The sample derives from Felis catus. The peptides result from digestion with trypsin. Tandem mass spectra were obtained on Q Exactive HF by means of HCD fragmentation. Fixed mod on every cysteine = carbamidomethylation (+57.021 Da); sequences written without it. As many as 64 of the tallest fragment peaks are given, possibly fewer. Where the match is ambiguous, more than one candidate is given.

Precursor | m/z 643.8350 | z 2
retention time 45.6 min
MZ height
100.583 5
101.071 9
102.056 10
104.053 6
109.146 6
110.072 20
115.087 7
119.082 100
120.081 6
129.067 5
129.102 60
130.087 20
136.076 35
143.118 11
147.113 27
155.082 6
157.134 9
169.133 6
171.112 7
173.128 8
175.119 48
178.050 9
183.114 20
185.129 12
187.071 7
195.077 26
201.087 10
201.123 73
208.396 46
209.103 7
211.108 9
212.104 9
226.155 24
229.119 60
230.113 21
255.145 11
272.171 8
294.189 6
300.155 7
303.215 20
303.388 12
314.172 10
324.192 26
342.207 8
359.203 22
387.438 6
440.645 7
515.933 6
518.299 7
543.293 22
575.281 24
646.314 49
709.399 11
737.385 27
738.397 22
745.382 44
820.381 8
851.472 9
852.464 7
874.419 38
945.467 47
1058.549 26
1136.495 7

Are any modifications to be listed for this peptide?
No modifications to list.

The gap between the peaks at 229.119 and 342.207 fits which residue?
Here the gap is 113.088, a match for leucine or isoleucine (L/I) with its residue mass of 113.084.

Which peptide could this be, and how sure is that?
#1 EVLAEVASESPR [99%]

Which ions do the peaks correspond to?
  175.119 y1+
  272.171 y2+
  359.203 y3+
  575.281 y5+
  646.314 y6+
  745.382 y7+
  874.419 y8+
  945.467 y9+
  1058.549 y10+
  229.119 b2+
  342.207 b3+
  255.145 y2-NH3+
  211.108 b2-H2O+
  324.192 b3-H2O+
  102.056 a1+
  201.123 a2+
  143.118 int. VA-CO
  157.134 int. LA-CO
  171.112 int. VA
  185.129 int. LA
  201.087 int. AE
  300.155 int. AEV
  314.172 int. LAE

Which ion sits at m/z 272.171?
m/z 272.171 corresponds to y2+, i.e. the last 2 residues (PR), charge 1+.

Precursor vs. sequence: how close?
Calculation gives m/z 643.8330, hence an error of +3.1 ppm.

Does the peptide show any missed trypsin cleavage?
The peptide contains none.

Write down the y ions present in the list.
y1, y2, y3, y5, y6, y7, y8, y9 and y10.